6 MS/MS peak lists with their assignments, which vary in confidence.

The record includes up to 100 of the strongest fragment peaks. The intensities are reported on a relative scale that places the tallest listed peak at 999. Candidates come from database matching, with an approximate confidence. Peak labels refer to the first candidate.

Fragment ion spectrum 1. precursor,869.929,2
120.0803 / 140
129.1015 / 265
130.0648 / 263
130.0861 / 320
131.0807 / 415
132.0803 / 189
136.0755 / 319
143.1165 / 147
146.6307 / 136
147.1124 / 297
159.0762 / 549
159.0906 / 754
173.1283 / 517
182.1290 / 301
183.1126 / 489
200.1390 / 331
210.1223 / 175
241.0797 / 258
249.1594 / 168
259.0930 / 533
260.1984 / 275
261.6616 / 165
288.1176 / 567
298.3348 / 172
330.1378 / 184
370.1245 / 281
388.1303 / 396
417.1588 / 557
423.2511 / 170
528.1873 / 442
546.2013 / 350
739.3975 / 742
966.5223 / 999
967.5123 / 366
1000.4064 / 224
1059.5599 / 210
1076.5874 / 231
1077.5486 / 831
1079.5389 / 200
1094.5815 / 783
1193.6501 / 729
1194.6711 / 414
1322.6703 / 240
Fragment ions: y_1-H2O at 129.1015, y_1-NH3 at 130.0861, a_2 at 131.0807, Y immonium at 136.0755, y_1 at 147.1124, b_2 at 159.0762, EE-H2O internal at 241.0797, EE internal at 259.0930, y_2 at 260.1984, b_3 at 288.1176, b_4 at 417.1588, b_5-H2O at 528.1873, b_5 at 546.2013, y_6 at 739.3975, y_8 at 966.5223, y_9-NH3 at 1077.5486, y_9 at 1094.5815, y_10 at 1193.6501
Assignment: SAEEEVQNLTNTYIK
Est. probability: 99%
Modifications: none | Cleavages seen: 9 of 14 | Residues the ladder does not order: S1-A2, N8-L9, T10-Y13

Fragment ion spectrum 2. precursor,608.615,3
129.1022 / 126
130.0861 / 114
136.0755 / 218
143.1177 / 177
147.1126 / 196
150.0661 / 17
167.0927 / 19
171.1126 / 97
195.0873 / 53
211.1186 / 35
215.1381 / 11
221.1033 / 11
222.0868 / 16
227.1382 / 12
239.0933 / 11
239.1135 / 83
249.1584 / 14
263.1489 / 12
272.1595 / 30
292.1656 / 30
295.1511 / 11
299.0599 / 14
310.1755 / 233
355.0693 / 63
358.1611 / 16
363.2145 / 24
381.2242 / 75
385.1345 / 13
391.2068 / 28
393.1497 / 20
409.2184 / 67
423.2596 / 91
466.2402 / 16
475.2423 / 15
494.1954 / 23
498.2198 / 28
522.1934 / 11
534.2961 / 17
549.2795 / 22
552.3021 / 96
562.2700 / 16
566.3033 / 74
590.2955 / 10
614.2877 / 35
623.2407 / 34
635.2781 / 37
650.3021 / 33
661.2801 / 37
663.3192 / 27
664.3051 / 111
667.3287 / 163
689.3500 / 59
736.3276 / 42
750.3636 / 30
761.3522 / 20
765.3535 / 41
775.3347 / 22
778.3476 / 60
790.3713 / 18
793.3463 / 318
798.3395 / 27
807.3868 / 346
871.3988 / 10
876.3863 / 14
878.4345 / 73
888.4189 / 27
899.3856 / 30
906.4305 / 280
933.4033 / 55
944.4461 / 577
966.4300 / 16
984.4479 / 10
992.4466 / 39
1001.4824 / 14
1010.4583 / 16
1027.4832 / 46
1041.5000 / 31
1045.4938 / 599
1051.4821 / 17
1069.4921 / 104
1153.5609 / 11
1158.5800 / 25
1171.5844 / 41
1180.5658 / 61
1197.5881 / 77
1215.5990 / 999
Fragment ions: y_3 at 475.2423, y_4 at 562.2700, b_5 at 614.2877, y_5 at 663.3192, b_6 at 761.3522, y_6 at 778.3476, b_7 at 876.3863, b_8 at 933.4033
Assignment: DRDNLFDGIDTSWNR
Est. probability: 90%
Modifications: none | Cleavages seen: 8 of 14 | Residues the ladder does not order: D1-L5, W13-R15

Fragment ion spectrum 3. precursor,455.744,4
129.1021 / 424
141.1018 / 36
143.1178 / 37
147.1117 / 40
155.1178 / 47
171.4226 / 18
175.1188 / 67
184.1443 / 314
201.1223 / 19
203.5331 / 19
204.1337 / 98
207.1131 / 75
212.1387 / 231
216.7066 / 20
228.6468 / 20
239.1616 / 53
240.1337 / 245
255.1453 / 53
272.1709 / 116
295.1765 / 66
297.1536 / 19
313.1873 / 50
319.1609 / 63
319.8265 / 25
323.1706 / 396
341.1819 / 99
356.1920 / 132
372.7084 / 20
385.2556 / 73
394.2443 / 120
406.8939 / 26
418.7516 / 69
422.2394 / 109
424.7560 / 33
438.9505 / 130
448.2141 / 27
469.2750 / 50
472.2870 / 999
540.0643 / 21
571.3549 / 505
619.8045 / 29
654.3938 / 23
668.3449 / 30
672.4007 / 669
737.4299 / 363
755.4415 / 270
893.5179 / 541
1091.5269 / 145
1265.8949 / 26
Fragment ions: y_1-H2O at 129.1021, y_1 at 147.1117, y_2 at 204.1337, y_3 at 319.1609, b_3 at 356.1920, b_4 at 469.2750, y_10^2+ at 619.8045, y_9 at 1091.5269
Assignment: LNQIIFSFC(cam)HLKDGK
Est. probability: 90%
Modifications: carbamidomethylation on C9 | Cleavages seen: 7 of 14 | Residues the ladder does not order: L1-Q3, S7-K12

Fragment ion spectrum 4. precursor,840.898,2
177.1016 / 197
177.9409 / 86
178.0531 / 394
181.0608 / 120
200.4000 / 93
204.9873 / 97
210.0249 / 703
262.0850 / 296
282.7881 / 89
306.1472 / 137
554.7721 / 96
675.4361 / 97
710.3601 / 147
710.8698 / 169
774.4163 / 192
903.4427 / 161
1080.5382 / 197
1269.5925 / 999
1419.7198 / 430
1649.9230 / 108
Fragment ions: b_2 at 262.0850, y_13^2+ at 710.3601, y_10 at 1080.5382, y_13 at 1419.7198
Assignment: NM(ox)PLEGDSNFDGLKK
Est. probability: 60%

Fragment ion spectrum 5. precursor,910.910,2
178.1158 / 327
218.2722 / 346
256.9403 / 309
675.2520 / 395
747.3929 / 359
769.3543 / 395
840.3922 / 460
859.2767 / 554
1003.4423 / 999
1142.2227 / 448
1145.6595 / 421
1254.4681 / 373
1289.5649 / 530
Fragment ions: y_7 at 769.3543, y_8 at 840.3922, y_9 at 1003.4423, y_12 at 1289.5649
Assignment: LAEM(ox)ATNAYAGESASYR
Est. probability: 90%
Modifications: oxidation on M4 | Cleavages seen: 4 of 16 | Residues the ladder does not order: L1-A5, T6-A8, G11-R17

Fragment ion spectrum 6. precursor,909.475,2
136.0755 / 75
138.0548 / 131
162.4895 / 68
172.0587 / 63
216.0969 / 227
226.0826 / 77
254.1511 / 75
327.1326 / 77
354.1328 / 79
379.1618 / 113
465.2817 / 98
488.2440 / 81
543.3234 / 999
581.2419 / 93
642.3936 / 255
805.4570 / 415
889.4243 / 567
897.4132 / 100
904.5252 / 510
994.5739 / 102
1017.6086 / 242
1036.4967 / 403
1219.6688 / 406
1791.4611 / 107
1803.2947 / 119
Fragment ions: Y immonium at 136.0755, QS internal at 216.0969, y_5 at 543.3234, y_6 at 642.3936, y_7 at 805.4570, y_8 at 904.5252, y_9 at 1017.6086, y_11 at 1219.6688
Assignment: LDQNQSDIVYVPSLAR
Est. probability: 90%
Modifications: none | Cleavages seen: 6 of 15 | Residues the ladder does not order: L1-Q5, S6-D7, P12-R16

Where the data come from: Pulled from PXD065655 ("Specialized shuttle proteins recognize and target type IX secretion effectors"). Derived from Flavobacterium johnsoniae. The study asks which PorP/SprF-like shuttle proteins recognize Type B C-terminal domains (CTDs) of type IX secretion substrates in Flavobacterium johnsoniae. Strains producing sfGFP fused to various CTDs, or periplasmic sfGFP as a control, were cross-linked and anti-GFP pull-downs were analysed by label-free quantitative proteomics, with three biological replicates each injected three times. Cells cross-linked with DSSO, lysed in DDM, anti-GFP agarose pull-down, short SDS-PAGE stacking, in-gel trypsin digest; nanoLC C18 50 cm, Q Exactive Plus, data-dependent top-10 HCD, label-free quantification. The protease used was trypsin. Recorded on Q Exactive Plus. The software merged each recognised isotope cluster into one peak at charge 1.